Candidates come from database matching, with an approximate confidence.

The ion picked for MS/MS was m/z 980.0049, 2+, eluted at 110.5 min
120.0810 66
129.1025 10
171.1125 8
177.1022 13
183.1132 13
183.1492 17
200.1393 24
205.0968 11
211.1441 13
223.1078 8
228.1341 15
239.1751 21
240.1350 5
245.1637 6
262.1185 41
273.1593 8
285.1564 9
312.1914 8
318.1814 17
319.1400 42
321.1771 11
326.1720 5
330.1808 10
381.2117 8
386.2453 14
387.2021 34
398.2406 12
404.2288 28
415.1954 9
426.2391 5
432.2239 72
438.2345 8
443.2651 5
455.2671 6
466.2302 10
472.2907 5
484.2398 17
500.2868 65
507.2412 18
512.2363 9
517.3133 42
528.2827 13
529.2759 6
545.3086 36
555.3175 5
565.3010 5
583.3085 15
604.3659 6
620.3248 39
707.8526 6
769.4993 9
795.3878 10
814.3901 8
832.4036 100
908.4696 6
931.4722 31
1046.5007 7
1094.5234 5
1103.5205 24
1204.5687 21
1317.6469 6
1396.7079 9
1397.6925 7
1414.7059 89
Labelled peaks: 120.0810 (immonium F), 129.1025 (y1-H2O), 171.1125 (b2), 312.1914 (int PLT), 318.1814 (b3), 319.1400 (int GFN), 321.1771 (y3), 326.1720 (int DIP), 404.2288 (a4), 415.1954 (b4-NH3), 432.2239 (b4), 484.2398 (int PLTGD), 507.2412 (y5), 517.3133 (a5), 528.2827 (b5-NH3), 545.3086 (b5), 707.8526 (y14 2+), 931.4722 (y9), 1046.5007 (y10), 1103.5205 (y11), 1204.5687 (y12), 1317.6469 (y13), 1414.7059 (y14)
Potential peptides:
1) LGFNIPLTGDIPDVGESSK (prob. 0.99)
Monoisotopic mass: 1957.9997 Da
Share of listed intensity explained: 48%
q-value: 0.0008
Precursor neutral mass: 1957.995 Da
Order not shown by the fragments: L1-G2, I11-V14, G15-E16, S17-K19

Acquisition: Proteins were proteolysed with trypsin. Tandem mass spectra were obtained on Q Exactive by means of HCD fragmentation.